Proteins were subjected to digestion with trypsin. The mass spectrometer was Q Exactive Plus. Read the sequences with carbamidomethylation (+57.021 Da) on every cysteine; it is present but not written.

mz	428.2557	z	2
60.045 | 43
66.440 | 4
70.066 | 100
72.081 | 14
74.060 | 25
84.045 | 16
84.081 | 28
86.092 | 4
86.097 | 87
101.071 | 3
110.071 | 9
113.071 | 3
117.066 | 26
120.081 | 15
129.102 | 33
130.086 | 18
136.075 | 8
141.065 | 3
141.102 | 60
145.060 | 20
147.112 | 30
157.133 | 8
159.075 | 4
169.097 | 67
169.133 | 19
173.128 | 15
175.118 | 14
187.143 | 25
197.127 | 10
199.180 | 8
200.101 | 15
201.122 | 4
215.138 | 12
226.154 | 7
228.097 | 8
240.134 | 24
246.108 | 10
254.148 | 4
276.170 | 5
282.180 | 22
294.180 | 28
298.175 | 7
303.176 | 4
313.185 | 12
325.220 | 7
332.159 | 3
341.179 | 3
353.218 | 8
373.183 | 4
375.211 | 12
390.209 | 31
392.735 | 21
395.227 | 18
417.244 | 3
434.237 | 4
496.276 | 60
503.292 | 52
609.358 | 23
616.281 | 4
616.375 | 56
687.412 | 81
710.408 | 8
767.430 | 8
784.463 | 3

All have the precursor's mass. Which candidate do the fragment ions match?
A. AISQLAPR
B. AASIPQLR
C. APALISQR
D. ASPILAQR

C
The b and y ion matches total 3 for A, 3 for B, 11 for C and 5 for D.

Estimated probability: 99%
Assigned peaks: imm P (70.066); imm L/I (86.097); y(6) (687.412); b(2) (169.097); a(2) (141.102); y(5) (616.375); y(4) (503.292); imm S (60.045); y(3) (390.209); b(3) (240.134); internal-PAL (282.180); y(7) 2+ (392.735); imm Q-NH3 (84.045); internal-IS-CO (173.128); y(1) (175.118); b(4) (353.218); a(4) (325.220); y(3)-NH3 (373.183); internal-IS (201.122); y(2) (303.176); y(7) (784.463); imm Q (101.071)